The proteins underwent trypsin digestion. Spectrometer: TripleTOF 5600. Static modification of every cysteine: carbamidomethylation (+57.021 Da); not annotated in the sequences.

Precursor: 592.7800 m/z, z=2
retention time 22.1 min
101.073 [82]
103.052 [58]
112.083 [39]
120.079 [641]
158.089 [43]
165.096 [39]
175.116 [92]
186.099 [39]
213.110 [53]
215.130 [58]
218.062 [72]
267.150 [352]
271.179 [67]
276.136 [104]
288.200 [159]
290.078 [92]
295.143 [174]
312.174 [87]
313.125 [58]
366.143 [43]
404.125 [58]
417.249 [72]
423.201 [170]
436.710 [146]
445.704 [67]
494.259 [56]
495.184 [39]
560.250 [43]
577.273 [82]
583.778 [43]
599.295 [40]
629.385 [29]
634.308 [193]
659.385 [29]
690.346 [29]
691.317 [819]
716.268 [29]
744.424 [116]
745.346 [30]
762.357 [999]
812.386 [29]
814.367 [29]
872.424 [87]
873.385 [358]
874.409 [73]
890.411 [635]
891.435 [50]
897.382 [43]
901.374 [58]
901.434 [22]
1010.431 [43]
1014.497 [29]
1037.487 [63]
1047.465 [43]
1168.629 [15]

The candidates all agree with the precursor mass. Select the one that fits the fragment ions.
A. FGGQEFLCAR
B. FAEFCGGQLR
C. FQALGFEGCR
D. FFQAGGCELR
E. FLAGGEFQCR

Answer: D
The number of matched b and y ions is 3 for A, 5 for B, 4 for C, 13 for D and 3 for E.

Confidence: 99%
Fragment assignments:
imm F 120.079
y(1)-NH3 158.089
y(1) 175.116
a(2) 267.150
y(2)-NH3 271.179
y(2) 288.200
int CE 290.078
b(2) 295.143
int GGCE 404.125
y(3) 417.249
b(3) 423.201
y(8)-H2O++ 436.710
y(8)++ 445.704
y(4)-NH3 560.250
y(4) 577.273
p-H2O++ 583.778
y(5) 634.308
y(6) 691.317
y(7) 762.357
y(8)-NH3 873.385
y(8) 890.411
b(9) 1010.431
y(9) 1037.487